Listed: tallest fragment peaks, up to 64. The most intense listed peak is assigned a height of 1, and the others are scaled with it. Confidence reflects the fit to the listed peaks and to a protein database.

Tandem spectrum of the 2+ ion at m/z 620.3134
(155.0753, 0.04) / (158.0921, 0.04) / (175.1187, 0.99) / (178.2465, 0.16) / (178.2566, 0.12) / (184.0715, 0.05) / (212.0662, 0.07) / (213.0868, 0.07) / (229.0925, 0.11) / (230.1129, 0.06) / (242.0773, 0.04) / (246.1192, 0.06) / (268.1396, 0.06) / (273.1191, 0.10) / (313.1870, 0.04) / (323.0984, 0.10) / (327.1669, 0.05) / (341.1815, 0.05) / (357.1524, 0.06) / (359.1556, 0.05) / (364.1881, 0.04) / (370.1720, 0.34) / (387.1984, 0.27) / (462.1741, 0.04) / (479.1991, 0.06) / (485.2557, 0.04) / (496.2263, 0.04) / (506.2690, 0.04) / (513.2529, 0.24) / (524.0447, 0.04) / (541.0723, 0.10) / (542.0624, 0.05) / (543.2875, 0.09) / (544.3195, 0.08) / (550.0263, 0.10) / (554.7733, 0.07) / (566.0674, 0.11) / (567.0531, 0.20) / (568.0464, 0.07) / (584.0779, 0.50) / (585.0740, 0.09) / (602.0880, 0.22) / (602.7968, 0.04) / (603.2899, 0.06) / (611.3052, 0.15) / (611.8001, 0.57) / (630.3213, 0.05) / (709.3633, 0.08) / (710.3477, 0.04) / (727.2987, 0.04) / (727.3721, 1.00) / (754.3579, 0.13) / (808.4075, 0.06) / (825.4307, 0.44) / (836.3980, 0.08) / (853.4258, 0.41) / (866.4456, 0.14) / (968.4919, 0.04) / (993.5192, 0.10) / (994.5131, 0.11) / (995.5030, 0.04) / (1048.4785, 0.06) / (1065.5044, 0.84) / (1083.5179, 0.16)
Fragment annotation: 175.1187: y1; 387.1984: y3; 543.2875: y5; 630.3213: y6; 727.3721: y7; 364.1881: y7²⁺; 506.2690: y9²⁺; 229.0925: b2; 357.1524: b3; 513.2529: b4; 754.3579: b7; 853.4258: b8; 1065.5044: b10; 158.0921: y1-NH3; 273.1191: y2-NH3; 370.1720: y3-NH3; 709.3633: y7-H2O; 710.3477: y7-NH3; 866.4456: y8-NH3; 993.5192: y9-H2O; 994.5131: y9-NH3; 554.7733: y10-NH3²⁺; 212.0662: b2-NH3; 496.2263: b4-NH3; 836.3980: b8-NH3; 1048.4785: b10-NH3; 485.2557: a4; 825.4307: a8; 611.3052: precursor-H2O²⁺; 611.8001: precursor-NH3²⁺; 213.0868: PD internal; 341.1815: PSGV internal
Candidate sequences:
1) NNQRPSGVPDR (prob. 0.99)
Modified residues: none | Elemental formula: C49H82N20O18 | Monoisotopic mass: 1238.6116 Da | Precursor mass error: +0.5 ppm | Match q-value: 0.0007 | Precursor neutral mass: 1238.612 Da | Stretches of unproven order: P9-D10

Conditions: The sample originates from Homo sapiens. The peptides come from proteins digested with trypsin. Acquisition: HCD on Orbitrap Fusion Lumos.